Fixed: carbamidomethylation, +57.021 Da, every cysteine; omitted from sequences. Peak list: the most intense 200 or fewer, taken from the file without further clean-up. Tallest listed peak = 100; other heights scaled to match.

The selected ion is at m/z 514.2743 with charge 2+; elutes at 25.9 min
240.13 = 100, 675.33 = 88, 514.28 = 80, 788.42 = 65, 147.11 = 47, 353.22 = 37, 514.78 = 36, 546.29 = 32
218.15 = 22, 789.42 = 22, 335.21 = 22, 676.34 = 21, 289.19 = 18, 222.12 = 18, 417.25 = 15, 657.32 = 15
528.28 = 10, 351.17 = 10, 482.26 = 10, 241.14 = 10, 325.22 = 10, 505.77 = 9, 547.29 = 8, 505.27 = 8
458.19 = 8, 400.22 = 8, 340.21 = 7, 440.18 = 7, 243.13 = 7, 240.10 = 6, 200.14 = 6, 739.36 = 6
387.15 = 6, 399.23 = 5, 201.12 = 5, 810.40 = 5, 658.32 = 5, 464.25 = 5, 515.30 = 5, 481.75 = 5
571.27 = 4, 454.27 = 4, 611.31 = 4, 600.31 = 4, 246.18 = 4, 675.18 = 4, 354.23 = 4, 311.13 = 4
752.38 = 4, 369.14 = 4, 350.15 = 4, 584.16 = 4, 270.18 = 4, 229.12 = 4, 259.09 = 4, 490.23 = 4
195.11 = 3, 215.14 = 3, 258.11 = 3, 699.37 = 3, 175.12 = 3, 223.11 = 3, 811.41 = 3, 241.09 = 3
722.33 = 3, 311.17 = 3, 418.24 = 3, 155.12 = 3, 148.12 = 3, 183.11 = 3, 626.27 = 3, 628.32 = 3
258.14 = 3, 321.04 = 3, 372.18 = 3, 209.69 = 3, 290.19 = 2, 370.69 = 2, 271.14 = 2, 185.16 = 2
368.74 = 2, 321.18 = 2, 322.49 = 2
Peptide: [-17.0265]-QKIEEQAAK, secure, 99%
Theoretical neutral mass: 1026.5346 Da
Precursor error: -0.5 ppm
Backbone bonds with an ion: 7 of 8
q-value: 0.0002
Precursor neutral mass: 1026.534 Da
Residues the ladder does not order: Q1-K2
Matched peaks:
147.11,y1
148.12,y1 iso1
200.14,y2-H2O
201.12,y2-NH3
215.14,internal IE-CO
218.15,y2
222.12,b2-H2O
223.11,b2-NH3
240.13,b2
241.14,b2 iso1
243.13,internal IE
258.11,internal EQ
259.09,internal EE
271.14,internal QAA
289.19,y3
290.19,y3 iso1
325.22,a3
335.21,b3-H2O
353.22,b3
372.18,internal IEE
387.15,internal EEQ
399.23,y4-H2O
400.22,y4-NH3
417.25,y4
454.27,a4
458.19,internal EEQA
464.25,b4-H2O
482.26,b4
505.27,prec-H2O 2+
505.77,prec-NH3 2+
514.28,prec 2+
514.78,prec 2+ iso1
528.28,y5-H2O
546.29,y5
547.29,y5 iso1
611.31,b5
657.32,y6-H2O
675.33,y6
676.34,y6 iso1
722.33,b6-NH3
739.36,b6
788.42,y7
789.42,y7 iso1
810.40,b7
811.41,b7 iso1

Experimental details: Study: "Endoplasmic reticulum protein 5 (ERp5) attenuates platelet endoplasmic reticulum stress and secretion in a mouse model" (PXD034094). The sample analysed here came from Mus musculus. Washed mouse platelets stimulated with thrombin (0.5 U/ml, 5 min); releasate and pellet lysed in SDC, reduced, alkylated, trypsin-digested, StageTip cleanup; nanoLC C18 50 cm, 70 min gradient, Orbitrap DDA top-20 HCD. Enzymatic digestion was performed using trypsin. For these measurements the instrument was Q Exactive HF and fragmentation was done by HCD.